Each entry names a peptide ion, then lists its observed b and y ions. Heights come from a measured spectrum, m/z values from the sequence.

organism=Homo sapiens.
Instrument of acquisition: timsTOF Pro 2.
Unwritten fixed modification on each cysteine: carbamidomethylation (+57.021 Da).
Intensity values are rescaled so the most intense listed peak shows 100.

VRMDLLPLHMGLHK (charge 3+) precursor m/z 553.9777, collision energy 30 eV
1075.608=16 (b9)
938.549=16 (b8)
932.513=60 (y8)
728.412=77 (b6)
722.377=28 (y6)
632.339=73 (b11²⁺)
615.328=100 (b5)
585.318=32 (y5)
538.308=65 (b9²⁺)
502.244=72 (b4)
466.760=73 (y8²⁺)
454.277=30 (y4)
413.236=24 (b7²⁺)
361.692=49 (y6²⁺)
284.172=71 (y2)

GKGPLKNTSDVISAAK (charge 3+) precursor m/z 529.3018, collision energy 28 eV
1246.700=11 (y12)
1133.616=32 (y11)
1097.595=27 (b11)
1005.521=100 (y10)
998.527=27 (b10)
891.478=44 (y9)
790.430=55 (y8)
720.396=28 (b15²⁺)
703.398=86 (y7)
700.891=43 (y14²⁺)
684.878=45 (b14²⁺)
672.380=31 (y13²⁺)
623.854=24 (y12²⁺)
588.372=48 (y6)
581.377=61 (b6)
567.312=44 (y11²⁺)
549.301=36 (b11²⁺)
499.767=58 (b10²⁺)
489.303=97 (y5)
453.282=11 (b5)
442.253=60 (b9²⁺)
398.737=24 (b8²⁺)
376.219=83 (y4)
289.187=11 (y3)
243.145=60 (b3)

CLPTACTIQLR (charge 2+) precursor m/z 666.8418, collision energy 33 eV
1059.562=100 (y9)
962.509=47 (y8)
861.461=42 (y7)
804.338=25 (b7)
790.424=30 (y6)
630.393=38 (y5)
529.346=20 (y4)
416.262=13 (y3)
274.122=35 (b2)

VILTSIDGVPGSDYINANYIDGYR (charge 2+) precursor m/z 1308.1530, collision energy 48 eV
1476.675=47 (y12)
971.458=73 (y8)
898.524=41 (b9)
627.408=96 (b6)
623.315=45 (y5)
510.231=100 (y4)

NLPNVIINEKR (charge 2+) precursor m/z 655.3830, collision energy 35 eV
1082.632=100 (y9)
985.579=16 (y8)
871.536=15 (y7)
772.468=44 (y6)
659.383=54 (y5)
546.299=33 (y4)
538.298=7 (b5)
432.257=31 (y3)
325.187=15 (b3)
303.214=41 (y2)
228.134=15 (b2)

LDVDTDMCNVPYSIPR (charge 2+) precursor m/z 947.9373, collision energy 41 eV
1623.703=3 (b14)
1567.688=10 (y13)
1452.661=3 (y12)
1351.613=10 (y11)
1236.586=9 (y10)
1163.471=19 (b10)
1105.546=11 (y9)
1064.402=5 (b9)
950.359=3 (b8)
945.515=6 (y8)
831.472=6 (y7)
790.329=5 (b7)
732.404=100 (y6)
659.288=7 (b6)
635.351=5 (y5)
544.261=11 (b5)
472.288=9 (y4)
443.214=20 (b4)
385.256=10 (y3)
328.187=6 (b3)
272.172=13 (y2)
229.118=13 (b2)